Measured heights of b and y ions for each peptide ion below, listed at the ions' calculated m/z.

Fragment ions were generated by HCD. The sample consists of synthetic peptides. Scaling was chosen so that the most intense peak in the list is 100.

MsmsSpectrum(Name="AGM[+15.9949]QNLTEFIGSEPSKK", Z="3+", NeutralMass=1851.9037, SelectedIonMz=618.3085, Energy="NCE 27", m_z=np.array([129.066,147.113,230.150,275.208,276.101,338.187,362.240,366.698,404.160,423.240,459.293,496.774,518.203,561.295,588.335,611.819,631.287,668.361,675.367,725.383,732.389,789.412,845.473,853.906,861.377,862.930,891.441,992.541,1008.445,1121.584,1222.631,1335.715]), rel_int=np.array([4,4,1,1,13,2,1,9,5,14,21,10,6,7,4,18,8,12,14,30,100,44,23,1,21,9,7,11,16,5,3,1]), label=["b2","y1","y4^2+","y2","b3","y6^2+","y3","y7^2+","b4","y8^2+","y4","y9^2+","b5","y10^2+","y5","y11^2+","b6","y12^2+","y6","y13^2+","y7","y14^2+","y8","b16^2+","b8","y15^2+","y16^2+","y9","b9","y10","y11","y12"])

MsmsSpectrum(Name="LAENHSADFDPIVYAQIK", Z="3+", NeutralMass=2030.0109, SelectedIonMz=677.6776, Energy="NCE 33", m_z=np.array([147.113,185.128,260.197,314.171,388.255,419.688,459.293,466.284,493.222,550.736,565.273,599.262,622.356,652.305,705.338,721.424,723.342,834.508,838.369,931.561,985.437,1046.588,1100.464,1197.517,1310.601]), rel_int=np.array([11,14,9,2,9,3,21,26,3,24,9,7,56,9,4,100,5,19,21,31,10,3,58,2,4]), label=["y1","b2","y2","b3","y3","b8^2+","y4","y8^2+","b9^2+","b10^2+","b5","b11^2+","y5","b6","b13^2+","y6","b7","y7","b8","y8","b9","y9","b10","b11","b12"])

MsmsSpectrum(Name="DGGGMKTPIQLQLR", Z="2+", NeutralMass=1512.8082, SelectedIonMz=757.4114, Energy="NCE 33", m_z=np.array([173.056,175.119,230.077,287.099,288.203,416.262,418.139,434.274,484.798,493.242,529.346,546.234,548.846,549.784,614.366,642.876,647.282,657.404,671.387,699.898,744.334,770.488,857.419,867.541,968.589,985.477,1096.684,1098.561,1226.620,1227.724,1284.746,1339.704]), rel_int=np.array([2,10,4,28,3,5,11,3,2,1,6,5,6,1,2,1,30,8,2,15,1,3,2,100,46,2,15,1,1,1,1,1]), label=["b2","y1","b3","b4","y2","y3","b5","y7^2+","y8^2+","b10^2+","y4","b6","y9^2+","b11^2+","y10^2+","y11^2+","b7","y5","y12^2+","y13^2+","b8","y6","b9","y7","y8","b10","y9","b11","b12","y10","y11","b13"])

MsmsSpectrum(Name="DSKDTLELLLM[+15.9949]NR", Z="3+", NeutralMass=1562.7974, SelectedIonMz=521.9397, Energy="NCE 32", m_z=np.array([175.119,203.066,218.602,274.122,275.144,289.162,330.664,331.161,331.686,388.228,395.185,436.197,446.188,451.727,508.269,547.236,549.281,638.329,660.320,662.365,681.376,724.893,775.449,789.362,902.447,904.492,1015.531,1017.576,1128.615]), rel_int=np.array([4,2,1,1,12,12,2,2,9,3,5,45,9,2,1,17,100,1,16,45,1,1,16,35,21,5,3,1,1]), label=["y1","b2","y3^2+","b5^2+","y4^2+","y2","b6^2+","b3","y5^2+","y6^2+","b7^2+","y3","b4","b8^2+","b9^2+","b5","y4","b11^2+","b6","y5","y11^2+","y12^2+","y6","b7","b8","y7","b9","y8","b10"])